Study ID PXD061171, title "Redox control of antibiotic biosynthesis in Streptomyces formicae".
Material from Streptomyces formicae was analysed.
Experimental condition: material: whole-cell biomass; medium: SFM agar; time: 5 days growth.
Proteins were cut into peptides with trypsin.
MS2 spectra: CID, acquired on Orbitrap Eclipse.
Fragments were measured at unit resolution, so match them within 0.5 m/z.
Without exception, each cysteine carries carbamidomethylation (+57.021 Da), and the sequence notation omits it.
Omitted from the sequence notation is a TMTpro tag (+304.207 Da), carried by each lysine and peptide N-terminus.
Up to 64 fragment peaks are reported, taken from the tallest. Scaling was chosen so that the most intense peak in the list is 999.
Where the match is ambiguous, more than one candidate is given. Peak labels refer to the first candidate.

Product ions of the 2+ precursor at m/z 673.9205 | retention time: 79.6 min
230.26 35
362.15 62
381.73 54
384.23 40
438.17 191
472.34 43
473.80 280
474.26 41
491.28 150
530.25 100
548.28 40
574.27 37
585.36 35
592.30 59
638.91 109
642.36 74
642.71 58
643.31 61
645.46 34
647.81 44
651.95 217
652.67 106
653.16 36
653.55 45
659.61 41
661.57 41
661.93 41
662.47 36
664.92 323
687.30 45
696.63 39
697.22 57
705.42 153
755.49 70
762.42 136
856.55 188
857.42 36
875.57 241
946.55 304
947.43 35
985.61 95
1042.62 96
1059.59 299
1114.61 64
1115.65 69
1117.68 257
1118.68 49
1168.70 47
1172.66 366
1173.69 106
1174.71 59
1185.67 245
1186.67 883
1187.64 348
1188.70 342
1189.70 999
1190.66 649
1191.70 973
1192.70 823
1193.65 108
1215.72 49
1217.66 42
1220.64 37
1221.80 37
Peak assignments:
472.34,y4
585.36,y5 +I
642.36,y6 +G
755.49,y7 +I
856.55,y8 +T
985.61,y9 +E
362.15,b1 +G
491.28,b2 +E
592.30,b3 +T
705.42,b4 +I
762.42,b5 +G
875.57,b6 +I
946.55,b7 +A
1059.59,b8 +L
1172.66,b9 +I
384.23,y3-NH3
574.27,b3-H2O
687.30,b4-H2O
1042.62,b8-NH3
664.92,precursor-H2O++
947.43,b7 isotope
1173.69,b9 isotope
What it could be:
* GETIGIALIR (0.99)
Error: +0.8 ppm; Matched intensity: 27%; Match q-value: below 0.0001; Protein: Peptidase S33 tripeptidyl aminopeptidase-like C-terminal domain-containing protein (KY5_5291c, A0A291QF19); Location: 101-110; Organism: Streptomyces formicae; Neutral mass: 1345.826 Da; Stretches of unproven order: none